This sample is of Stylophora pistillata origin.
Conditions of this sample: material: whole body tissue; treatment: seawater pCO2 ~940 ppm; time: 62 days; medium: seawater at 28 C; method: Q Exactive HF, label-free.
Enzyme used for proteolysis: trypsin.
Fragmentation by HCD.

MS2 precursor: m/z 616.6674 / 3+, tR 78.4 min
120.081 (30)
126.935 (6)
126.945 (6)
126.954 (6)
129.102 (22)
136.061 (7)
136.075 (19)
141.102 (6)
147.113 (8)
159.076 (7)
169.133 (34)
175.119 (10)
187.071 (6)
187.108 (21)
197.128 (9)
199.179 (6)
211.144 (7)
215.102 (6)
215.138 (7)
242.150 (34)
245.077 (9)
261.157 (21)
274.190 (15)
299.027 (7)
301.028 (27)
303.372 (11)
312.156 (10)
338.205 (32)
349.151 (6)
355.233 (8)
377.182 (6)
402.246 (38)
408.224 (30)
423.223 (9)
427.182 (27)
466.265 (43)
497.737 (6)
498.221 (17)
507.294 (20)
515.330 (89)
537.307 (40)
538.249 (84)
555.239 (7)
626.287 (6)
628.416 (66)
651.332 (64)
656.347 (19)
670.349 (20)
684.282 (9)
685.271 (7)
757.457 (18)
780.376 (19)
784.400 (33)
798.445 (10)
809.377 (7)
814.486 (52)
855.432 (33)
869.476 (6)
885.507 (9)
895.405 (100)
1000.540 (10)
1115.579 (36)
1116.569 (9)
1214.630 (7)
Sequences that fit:
  [Gln->pyro-Glu]-QLLQAPVDDAGEILQVR (0.99)
Modified residues: cyclisation to pyroglutamate on the N-terminus
Molecular formula: C81H134N22O27
Calculated monoisotopic mass: 1846.9789 Da
Error: +0.8 ppm
Intensity explained: 41%
Bond coverage: 14 of 16
Precursor neutral mass: 1846.980 Da
Residues whose order the peaks leave open: Q1-L3
Fragment annotation: 175.119 (y1+); 197.128 (a2+); 274.190 (y2+); 312.156 (internal PVD); 338.205 (b3+); 355.233 (internal LLQ); 402.246 (y3+); 427.182 (internal PVDD); 466.265 (b4+); 498.221 (internal PVDDA); 515.330 (y4+); 537.307 (b5+); 555.239 (internal PVDDAG); 628.416 (y5+); 656.347 (y12++); 757.457 (y6+); 814.486 (y7+); 885.507 (y8+); 1000.540 (y9+); 1115.579 (y10+); 1214.630 (y11+)